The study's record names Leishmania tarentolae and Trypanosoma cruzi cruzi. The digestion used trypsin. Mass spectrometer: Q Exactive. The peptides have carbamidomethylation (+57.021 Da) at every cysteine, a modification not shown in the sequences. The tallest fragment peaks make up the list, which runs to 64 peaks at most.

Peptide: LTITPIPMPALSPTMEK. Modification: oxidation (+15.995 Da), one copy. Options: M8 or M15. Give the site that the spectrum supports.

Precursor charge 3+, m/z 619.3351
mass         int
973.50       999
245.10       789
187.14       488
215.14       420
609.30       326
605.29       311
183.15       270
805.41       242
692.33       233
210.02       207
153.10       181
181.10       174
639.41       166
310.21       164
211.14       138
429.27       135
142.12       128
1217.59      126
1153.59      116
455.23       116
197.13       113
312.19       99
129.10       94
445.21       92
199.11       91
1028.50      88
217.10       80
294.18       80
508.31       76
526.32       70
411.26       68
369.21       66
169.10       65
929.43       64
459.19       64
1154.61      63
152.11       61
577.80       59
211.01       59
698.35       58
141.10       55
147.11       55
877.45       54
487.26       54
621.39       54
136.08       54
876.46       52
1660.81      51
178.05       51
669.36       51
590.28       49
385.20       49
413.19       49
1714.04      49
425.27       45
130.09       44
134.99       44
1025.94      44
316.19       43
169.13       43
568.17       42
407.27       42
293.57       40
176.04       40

M8 is the site: LTITPIPM(+15.99)PALSPTMEK. With the modification on M8 there is a fit to y5 at 605.29, y7 at 805.41 and y9 at 973.50; with it on M15 there is not.

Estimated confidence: 0.99
Identified fragments: 129.10 y1-H2O; 130.09 y1-NH3; 141.10 int. PA-CO; 147.11 y1; 169.10 int. PA; 181.10 int. TP-H2O; 183.15 int. PI-CO; 187.14 a2; 197.13 b2-H2O; 199.11 int. TP; 211.14 int. PI; 215.14 b2; 217.10 int. PM(+15.99)-CO; 245.10 int. PM(+15.99); 294.18 int. ITP-H2O; 310.21 b3-H2O; 312.19 int. ITP; 316.19 int. TIT; 369.21 int. PALS; 411.26 b4-H2O; 413.19 int. PM(+15.99)PA; 425.27 int. ITPI; 429.27 b4; 455.23 int. PIPM(+15.99); 459.19 int. PTME; 487.26 y9++; 508.31 b5-H2O; 526.32 b5; 605.29 y5; 609.30 y11++; 621.39 b6-H2O; 639.41 b6; 692.33 y6; 805.41 y7; 876.46 y8; 973.50 y9; 1153.59 y11-CH4SO; 1217.59 y11